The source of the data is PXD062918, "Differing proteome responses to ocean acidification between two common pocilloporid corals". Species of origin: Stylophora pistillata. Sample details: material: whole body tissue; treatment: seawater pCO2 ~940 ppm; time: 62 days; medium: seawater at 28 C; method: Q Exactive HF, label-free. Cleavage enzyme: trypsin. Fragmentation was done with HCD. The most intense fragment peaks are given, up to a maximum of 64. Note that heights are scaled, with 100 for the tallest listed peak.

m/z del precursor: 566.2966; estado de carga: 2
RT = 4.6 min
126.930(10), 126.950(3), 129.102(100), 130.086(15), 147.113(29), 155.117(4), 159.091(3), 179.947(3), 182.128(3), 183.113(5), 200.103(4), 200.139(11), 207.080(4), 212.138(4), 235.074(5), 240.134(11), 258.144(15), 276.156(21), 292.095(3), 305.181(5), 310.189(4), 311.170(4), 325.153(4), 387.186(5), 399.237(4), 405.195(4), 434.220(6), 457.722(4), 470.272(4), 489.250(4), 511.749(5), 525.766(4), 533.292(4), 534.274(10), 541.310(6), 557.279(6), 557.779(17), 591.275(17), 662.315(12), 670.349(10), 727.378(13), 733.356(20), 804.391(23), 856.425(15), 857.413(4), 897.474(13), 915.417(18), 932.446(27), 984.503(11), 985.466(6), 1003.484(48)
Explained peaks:
129.10 y(1)-18
130.09 y(1)-17
147.11 y(1)
159.09 imm. W
182.13 b(2)-18
183.11 b(2)-17
200.10 int(AQ)
200.14 b(2)
258.14 y(2)-18
276.16 y(2)
310.19 b(3)-18
311.17 b(3)-17
387.19 y(3)-18
399.24 b(4)
405.20 y(3)
457.72 y(8)-18(2+)
470.27 b(5)
541.31 b(6)
557.28 precursor-18(2+)
557.78 precursor-17(2+)
591.28 y(4)
662.32 y(5)
727.38 b(7)
733.36 y(6)
804.39 y(7)
856.43 b(8)
915.42 y(8)-17
932.45 y(8)
985.47 b(9)
1003.48 y(9)
Hits:
1) KAQAAAWEEK, probability 90%
Modifications: none
Formula: C50H78N14O16
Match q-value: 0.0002
Source protein: Reticulocyte-binding protein 2-like a (AWC38_SpisGene16895, A0A2B4RPI5)
Location: 277-286
Protein's organism: Stylophora pistillata
Precursor neutral mass: 1130.579 Da
Order not fixed by the main ion series: none